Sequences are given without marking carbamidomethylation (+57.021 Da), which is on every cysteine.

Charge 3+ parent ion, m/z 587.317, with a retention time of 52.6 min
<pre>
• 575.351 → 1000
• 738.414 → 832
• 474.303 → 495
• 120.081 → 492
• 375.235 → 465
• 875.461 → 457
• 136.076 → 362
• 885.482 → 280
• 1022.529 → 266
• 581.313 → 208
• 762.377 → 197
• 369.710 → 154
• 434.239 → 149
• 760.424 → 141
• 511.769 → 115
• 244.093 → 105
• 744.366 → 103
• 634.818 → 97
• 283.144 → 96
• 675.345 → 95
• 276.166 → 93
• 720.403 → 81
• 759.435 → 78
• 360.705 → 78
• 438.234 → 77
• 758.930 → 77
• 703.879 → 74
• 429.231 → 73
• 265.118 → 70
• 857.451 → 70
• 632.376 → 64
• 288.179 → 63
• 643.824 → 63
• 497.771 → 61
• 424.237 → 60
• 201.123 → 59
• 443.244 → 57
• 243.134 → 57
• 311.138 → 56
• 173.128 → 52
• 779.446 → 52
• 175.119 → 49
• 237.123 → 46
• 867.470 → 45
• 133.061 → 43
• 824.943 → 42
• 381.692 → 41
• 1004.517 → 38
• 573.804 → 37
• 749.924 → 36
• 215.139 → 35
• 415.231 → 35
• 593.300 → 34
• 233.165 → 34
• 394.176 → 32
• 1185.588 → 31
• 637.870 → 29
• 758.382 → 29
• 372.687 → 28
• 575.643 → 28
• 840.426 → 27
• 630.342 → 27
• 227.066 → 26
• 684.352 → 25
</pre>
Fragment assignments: 175.119 is y_1, 276.166 is y_2, 375.235 is y_3, 474.303 is y_4, 575.351 is y_5, 288.179 is y_5++, 738.414 is y_6, 369.710 is y_6++, 885.482 is y_7, 443.244 is y_7++, 758.930 is y_13++, 244.093 is b_2, 675.345 is b_6, 762.377 is b_7, 381.692 is b_7++, 875.461 is b_8, 438.234 is b_8++, 1022.529 is b_9, 511.769 is b_9++, 1185.588 is b_10, 593.300 is b_10++, 643.824 is b_11++, 720.403 is y_6-H2O, 360.705 is y_6-H2O++, 867.470 is y_7-H2O, 434.239 is y_7-H2O++, 749.924 is y_13-H2O++, 227.066 is b_2-NH3, 744.366 is b_7-H2O, 372.687 is b_7-H2O++, 857.451 is b_8-H2O, 429.231 is b_8-H2O++, 1004.517 is b_9-H2O, 634.818 is b_11-H2O++, 684.352 is b_12-H2O++, 581.313 is precursor-H2O+++, 173.128 is int SL-CO, 201.123 is int SL, 237.123 is int YT-CO, 265.118 is int YT, 283.144 is int FY-CO, 311.138 is int FY, 120.081 is imm(F), 136.076 is imm(Y), 759.435 is y_13++ isotope
Candidate sequences:
* DQGKFVSLFYTVVTR (very high, 99%)
Modifications: none | Formula: C82H126N20O23 | Explained intensity: 89% | Measured neutral mass: 1758.929 Da | Order taken from the database: D1-Q2, G3-V6

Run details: The technique used to fragment the peptides was HCD. Material: synthetic peptides.